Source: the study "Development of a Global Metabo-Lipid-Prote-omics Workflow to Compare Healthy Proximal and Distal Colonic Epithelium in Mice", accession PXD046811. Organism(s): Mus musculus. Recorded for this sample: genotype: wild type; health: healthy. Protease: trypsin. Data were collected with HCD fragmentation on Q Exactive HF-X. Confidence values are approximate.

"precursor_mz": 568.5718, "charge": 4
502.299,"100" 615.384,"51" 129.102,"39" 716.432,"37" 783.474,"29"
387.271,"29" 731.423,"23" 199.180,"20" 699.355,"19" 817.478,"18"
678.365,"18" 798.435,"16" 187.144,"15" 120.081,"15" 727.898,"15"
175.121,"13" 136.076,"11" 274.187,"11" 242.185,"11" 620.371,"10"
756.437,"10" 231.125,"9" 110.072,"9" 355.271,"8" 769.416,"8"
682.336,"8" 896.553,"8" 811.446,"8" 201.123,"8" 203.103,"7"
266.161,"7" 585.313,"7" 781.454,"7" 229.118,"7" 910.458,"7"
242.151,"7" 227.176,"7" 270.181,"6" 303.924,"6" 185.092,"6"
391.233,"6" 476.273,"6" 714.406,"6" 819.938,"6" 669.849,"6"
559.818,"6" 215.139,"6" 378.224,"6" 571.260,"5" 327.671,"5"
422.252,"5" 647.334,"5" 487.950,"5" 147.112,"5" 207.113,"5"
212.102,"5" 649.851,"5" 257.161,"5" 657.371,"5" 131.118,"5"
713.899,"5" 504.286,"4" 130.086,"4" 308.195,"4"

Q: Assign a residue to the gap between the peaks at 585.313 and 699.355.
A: The gap amounts to 114.042; the matching residue is asparagine (N) at residue mass 114.043.

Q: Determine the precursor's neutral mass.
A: Subtract 1.00728 from the m/z and multiply the result by 4: 2270.258 Da.

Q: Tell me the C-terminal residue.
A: R (arginine).

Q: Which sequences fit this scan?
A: KHGVYNPNKIFGVTTLDIVR (confidence 0.99)

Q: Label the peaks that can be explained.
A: 175.121 -> y1 | 274.187 -> y2 | 387.271 -> y3 | 502.299 -> y4 | 615.384 -> y5 | 308.195 -> y5^2 | 716.432 -> y6 | 817.478 -> y7 | 266.161 -> b2 | 422.252 -> b4 | 585.313 -> b5 | 699.355 -> b6 | 910.458 -> b8 | 649.851 -> b11^2 | 678.365 -> b12^2 | 727.898 -> b13^2 | 257.161 -> y2-NH3 | 682.336 -> b6-NH3 | 669.849 -> b12-NH3^2 | 769.416 -> b14-H2O^2 | 819.938 -> b15-H2O^2 | 185.092 -> int. TT-H2O | 187.144 -> int. TL-CO | 201.123 -> int. VT | 203.103 -> int. TT | 212.102 -> int. NP | 215.139 -> int. TL | 229.118 -> int. LD | 242.185 -> int. KI | 657.371 -> int. PNKIFG | 110.072 -> imm. H | 120.081 -> imm. F | 136.076 -> imm. Y